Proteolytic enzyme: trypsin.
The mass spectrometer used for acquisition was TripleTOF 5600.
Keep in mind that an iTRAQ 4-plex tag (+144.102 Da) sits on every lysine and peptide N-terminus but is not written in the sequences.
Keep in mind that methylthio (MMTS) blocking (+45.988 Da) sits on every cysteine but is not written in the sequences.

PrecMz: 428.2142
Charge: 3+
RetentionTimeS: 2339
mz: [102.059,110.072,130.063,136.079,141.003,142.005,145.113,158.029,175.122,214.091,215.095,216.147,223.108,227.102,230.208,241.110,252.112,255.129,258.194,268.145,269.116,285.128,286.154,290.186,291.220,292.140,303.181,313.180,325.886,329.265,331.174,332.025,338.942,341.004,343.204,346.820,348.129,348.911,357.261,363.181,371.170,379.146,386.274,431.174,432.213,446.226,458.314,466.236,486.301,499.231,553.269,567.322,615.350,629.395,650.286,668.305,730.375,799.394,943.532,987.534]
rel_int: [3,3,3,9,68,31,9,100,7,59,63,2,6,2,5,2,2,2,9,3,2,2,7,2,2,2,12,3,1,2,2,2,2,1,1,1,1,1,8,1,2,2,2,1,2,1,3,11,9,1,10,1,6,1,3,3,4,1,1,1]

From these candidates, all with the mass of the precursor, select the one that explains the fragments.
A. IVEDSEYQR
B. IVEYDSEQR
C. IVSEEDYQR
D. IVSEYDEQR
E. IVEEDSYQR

Option: E; peptide: IVEEDSYQR.

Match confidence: near certain
Annotated peaks:
175.122 y1
258.194 b1
286.154 y2-NH3
303.181 y2
329.265 a2
357.261 b2
458.314 a3
466.236 y3
486.301 b3
553.269 y4
615.350 b4
650.286 y5-H2O
668.305 y5
730.375 b5
799.394 b6-H2O